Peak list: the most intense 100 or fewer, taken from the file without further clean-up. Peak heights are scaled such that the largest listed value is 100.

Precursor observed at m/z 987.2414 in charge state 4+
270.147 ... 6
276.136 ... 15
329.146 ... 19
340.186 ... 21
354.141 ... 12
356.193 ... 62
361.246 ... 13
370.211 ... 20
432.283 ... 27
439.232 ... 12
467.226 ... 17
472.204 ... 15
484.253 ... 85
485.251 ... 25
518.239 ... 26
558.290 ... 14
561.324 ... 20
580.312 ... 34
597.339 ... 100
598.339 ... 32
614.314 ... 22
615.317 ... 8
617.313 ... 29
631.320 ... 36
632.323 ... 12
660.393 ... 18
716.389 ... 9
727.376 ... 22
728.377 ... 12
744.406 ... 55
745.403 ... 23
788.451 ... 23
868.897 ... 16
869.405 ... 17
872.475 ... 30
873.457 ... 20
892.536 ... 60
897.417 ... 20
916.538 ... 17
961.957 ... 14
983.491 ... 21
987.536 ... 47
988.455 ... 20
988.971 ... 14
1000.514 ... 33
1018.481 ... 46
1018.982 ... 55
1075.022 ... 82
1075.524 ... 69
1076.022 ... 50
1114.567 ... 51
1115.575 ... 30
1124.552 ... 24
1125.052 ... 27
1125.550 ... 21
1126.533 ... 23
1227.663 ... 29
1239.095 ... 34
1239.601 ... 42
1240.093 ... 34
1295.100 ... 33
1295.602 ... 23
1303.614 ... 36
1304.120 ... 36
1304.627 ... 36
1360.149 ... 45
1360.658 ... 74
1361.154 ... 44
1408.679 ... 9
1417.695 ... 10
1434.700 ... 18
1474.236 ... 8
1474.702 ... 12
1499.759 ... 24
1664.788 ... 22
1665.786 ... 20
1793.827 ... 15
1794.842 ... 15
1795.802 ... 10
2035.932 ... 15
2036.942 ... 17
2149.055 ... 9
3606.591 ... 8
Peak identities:
- 276.136: int FQ
- 329.146: int NDV
- 356.193: b3
- 361.246: y3
- 370.211: int IQQ
- 432.283: y4
- 467.226: b4-NH3
- 472.204: int LEND
- 484.253: b4
- 518.239: int FQQN
- 561.324: y5
- 580.312: b5-NH3
- 597.339: b5
- 598.339: b5 isotope
- 660.393: y6
- 727.376: b6-NH3
- 728.377: b6-NH3 isotope
- 744.406: b6
- 745.403: b6 isotope
- 788.451: y7
- 872.475: b7
- 897.417: y15²⁺
- 916.538: y8
- 983.491: b8-NH3
- 1000.514: b8
- 1018.481: y17²⁺
- 1018.982: y17²⁺ isotope
- 1075.022: y18²⁺
- 1075.524: y18²⁺ isotope
- 1076.022: y18²⁺ 2nd isotope
- 1114.567: b9
- 1115.575: b9 isotope
- 1124.552: y19²⁺
- 1125.052: y19²⁺ isotope
- 1125.550: y19²⁺ 2nd isotope
- 1227.663: b10
- 1239.095: y21²⁺
- 1239.601: y21²⁺ isotope
- 1240.093: y21²⁺ 2nd isotope
- 1295.100: y22-NH3²⁺
- 1295.602: y22-NH3²⁺ isotope
- 1303.614: y22²⁺
- 1304.120: y22²⁺ isotope
- 1304.627: y22²⁺ 2nd isotope
- 1360.149: y23²⁺
- 1360.658: y23²⁺ isotope
- 1361.154: y23²⁺ 2nd isotope
- 1417.695: y12-NH3
- 1434.700: y12
- 1664.788: y14
- 1665.786: y14 isotope
- 1793.827: y15
- 1794.842: y15 isotope
- 2035.932: y17
- 2036.942: y17 isotope
- 2149.055: y18
Proposed sequence: NIQQIFQQNILENDVLNQETEEEMEKQVEAITK (confident)
PTMs: none; Theoretical neutral mass: 3944.9313 Da; Intensity explained: 78%; Cleavages seen: 22 of 32; Source protein: Merozoite surface protein 9 (MSP9, Q8I5D2); Location: 628-660; Protein's organism: Plasmodium falciparum; Residues the ladder does not order: N1-Q3, N13-D14, N17-Q18, T20-E21, E22-E25, I31-K33

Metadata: The biological source of the sample is Plasmodium falciparum 3D7. Sample conditions: strain: 3D7. Digestion of the proteins employed trypsin. The peptide ions were fragmented by HCD; the mass spectrometer was Q Exactive HF-X.